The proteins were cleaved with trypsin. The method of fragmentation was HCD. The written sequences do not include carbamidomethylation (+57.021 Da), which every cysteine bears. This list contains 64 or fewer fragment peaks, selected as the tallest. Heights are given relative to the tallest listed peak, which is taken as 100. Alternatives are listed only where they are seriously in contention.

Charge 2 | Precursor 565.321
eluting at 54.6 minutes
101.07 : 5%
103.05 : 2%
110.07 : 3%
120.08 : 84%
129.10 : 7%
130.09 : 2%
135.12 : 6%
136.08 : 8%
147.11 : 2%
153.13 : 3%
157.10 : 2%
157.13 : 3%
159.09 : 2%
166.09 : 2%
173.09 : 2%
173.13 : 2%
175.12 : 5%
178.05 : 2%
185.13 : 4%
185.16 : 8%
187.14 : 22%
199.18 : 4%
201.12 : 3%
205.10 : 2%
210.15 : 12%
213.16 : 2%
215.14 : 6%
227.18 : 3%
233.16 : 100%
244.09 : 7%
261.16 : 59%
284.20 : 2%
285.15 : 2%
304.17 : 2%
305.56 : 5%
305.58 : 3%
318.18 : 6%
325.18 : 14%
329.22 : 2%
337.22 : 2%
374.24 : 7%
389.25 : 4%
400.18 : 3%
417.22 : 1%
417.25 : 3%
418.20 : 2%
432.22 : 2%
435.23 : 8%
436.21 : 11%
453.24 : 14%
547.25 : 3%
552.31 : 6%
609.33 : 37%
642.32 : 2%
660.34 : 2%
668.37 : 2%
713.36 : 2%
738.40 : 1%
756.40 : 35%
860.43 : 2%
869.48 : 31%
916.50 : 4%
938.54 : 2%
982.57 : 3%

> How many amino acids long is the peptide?
The peptide has 10 residues.

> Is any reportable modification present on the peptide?
Yes, this peptide has a heavy SILAC label on K10.

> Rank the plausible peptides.
FLLFGVQDGK(+6)
Confidence: 0.99
Other candidates: -

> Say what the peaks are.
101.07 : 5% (Q immonium)
103.05 : 2% (?)
110.07 : 3% (?)
120.08 : 84% (F immonium)
129.10 : 7% (int GV-CO)
130.09 : 2% (?)
135.12 : 6% (y1-H2O)
136.08 : 8% (?)
147.11 : 2% (?)
153.13 : 3% (y1)
157.10 : 2% (int GV)
157.13 : 3% (?)
159.09 : 2% (?)
166.09 : 2% (?)
173.09 : 2% (?)
173.13 : 2% (?)
175.12 : 5% (?)
178.05 : 2% (?)
185.13 : 4% (?)
185.16 : 8% (?)
187.14 : 22% (?)
199.18 : 4% (int LL-CO)
201.12 : 3% (?)
205.10 : 2% (int FG)
210.15 : 12% (y2)
213.16 : 2% (?)
215.14 : 6% (?)
227.18 : 3% (int LL)
233.16 : 100% (a2)
244.09 : 7% (int QD)
261.16 : 59% (b2)
284.20 : 2% (?)
285.15 : 2% (int GVQ)
304.17 : 2% (int FGV)
305.56 : 5% (?)
305.58 : 3% (?)
318.18 : 6% (int LFG)
325.18 : 14% (y3)
329.22 : 2% (?)
337.22 : 2% (?)
374.24 : 7% (b3)
389.25 : 4% (?)
400.18 : 3% (int GVQD)
417.22 : 1% (?)
417.25 : 3% (int LFGV)
418.20 : 2% (?)
432.22 : 2% (int FGVQ)
435.23 : 8% (y4-H2O)
436.21 : 11% (y4-NH3)
453.24 : 14% (y4)
547.25 : 3% (?)
552.31 : 6% (y5)
609.33 : 37% (y6)
642.32 : 2% (?)
660.34 : 2% (?)
668.37 : 2% (?)
713.36 : 2% (?)
738.40 : 1% (?)
756.40 : 35% (y7)
860.43 : 2% (?)
869.48 : 31% (y8)
916.50 : 4% (?)
938.54 : 2% (?)
982.57 : 3% (y9)

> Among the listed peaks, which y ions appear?
y1, y2, y3, y4, y5, y6, y7, y8 and y9.

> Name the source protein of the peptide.
Tenascin XB (Tnxb, A0A5F8MPH8), residues 1966 to 1975 (not unique: other genes encoding it, 1).

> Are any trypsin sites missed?
Count: 0.

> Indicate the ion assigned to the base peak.
m/z 233.16, ion a2, the first 2 residues (FL), charge 1+, minus CO.